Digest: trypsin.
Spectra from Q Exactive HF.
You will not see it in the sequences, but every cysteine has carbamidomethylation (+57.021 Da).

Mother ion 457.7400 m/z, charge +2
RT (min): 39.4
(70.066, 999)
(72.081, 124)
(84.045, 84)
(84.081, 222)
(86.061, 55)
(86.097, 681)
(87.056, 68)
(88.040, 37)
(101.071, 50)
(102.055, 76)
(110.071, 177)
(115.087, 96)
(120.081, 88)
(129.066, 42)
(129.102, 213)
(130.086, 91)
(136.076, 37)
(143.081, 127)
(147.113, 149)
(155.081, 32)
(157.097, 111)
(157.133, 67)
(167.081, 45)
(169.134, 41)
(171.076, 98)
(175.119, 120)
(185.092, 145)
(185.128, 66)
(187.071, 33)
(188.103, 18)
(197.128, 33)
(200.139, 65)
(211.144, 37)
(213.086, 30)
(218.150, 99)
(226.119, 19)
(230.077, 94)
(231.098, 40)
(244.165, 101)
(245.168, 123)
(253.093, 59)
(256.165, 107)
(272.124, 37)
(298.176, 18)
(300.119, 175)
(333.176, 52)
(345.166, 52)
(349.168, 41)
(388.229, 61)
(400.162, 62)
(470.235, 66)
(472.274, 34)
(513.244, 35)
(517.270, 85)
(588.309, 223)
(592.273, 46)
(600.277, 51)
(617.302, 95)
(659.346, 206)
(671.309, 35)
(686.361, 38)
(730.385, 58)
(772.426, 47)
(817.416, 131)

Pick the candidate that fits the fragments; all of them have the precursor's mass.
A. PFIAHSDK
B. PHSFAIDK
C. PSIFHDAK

PSIFHDAK, labeled C. Matched b and y ions by option: 3 for A, 2 for B and 10 for C.

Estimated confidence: 99%
Fragment assignments: 70.066 is imm. P; 84.081 is imm. K-NH3; 86.097 is imm. L/I; 88.040 is imm. D; 110.071 is imm. H; 120.081 is imm. F; 129.102 is y1-H2O; 130.086 is y1-NH3; 147.113 is y1; 157.097 is a2; 167.081 is b2-H2O; 185.092 is b2; 187.071 is int DA; 200.139 is y2-H2O; 218.150 is y2; 253.093 is int HD; 298.176 is b3; 333.176 is y3; 349.168 is b6++; 400.162 is int FHD; 470.235 is y4; 513.244 is int IFHD; 600.277 is y5-NH3; 617.302 is y5; 730.385 is y6; 817.416 is y7